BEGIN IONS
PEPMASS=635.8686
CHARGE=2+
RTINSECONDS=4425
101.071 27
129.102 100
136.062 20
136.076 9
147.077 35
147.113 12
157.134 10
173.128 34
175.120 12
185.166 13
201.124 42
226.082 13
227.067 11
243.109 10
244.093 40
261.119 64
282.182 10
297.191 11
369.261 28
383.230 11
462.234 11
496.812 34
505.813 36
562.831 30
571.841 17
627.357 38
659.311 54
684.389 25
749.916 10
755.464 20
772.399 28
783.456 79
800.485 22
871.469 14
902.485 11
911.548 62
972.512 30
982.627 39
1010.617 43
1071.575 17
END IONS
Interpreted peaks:
| m/z | ion |
|---|---|
| 101.071 | imm. Q |
| 147.077 | y1 |
| 185.166 | a2 |
| 243.109 | y2-H2O |
| 244.093 | y2-NH3 |
| 261.119 | y2 |
| 369.261 | b3 |
| 383.230 | b7-H2O++ |
| 496.812 | b9-H2O++ |
| 505.813 | b9++ |
| 562.831 | b10++ |
| 627.357 | parent-NH3++ |
| 684.389 | b6 |
| 755.464 | a7 |
| 783.456 | b7 |
| 902.485 | y8 |
| 911.548 | b8 |
| 982.627 | a9 |
| 1010.617 | b9 |
Rank 1: VLRPSMVKVNQ (prob. 0.99)
PTMs: none; Molecular formula: C55H99N17O15S; Calculated mass: 1269.7227 Da; Explained intensity: 57%; Bonds covered: 6 of 10; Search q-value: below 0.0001; Order taken from the database: V1-R3, P4-M6
Looks chimeric with: TVVTVLPSNGER [z=2] - y1 175.120, b2 201.124, y6 659.311, y7 772.399, y8 871.469, y9 972.512, y10 1071.575

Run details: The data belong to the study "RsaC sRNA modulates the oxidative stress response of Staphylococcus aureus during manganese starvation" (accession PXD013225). This one is from Staphylococcus aureus. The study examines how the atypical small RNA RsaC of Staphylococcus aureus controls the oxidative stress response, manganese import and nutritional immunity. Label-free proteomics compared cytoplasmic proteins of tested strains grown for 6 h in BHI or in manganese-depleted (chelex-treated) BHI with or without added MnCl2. Sample conditions: material: cytoplasmic proteins; method: label-free nanoLC-MS/MS. The proteins underwent trypsin digestion.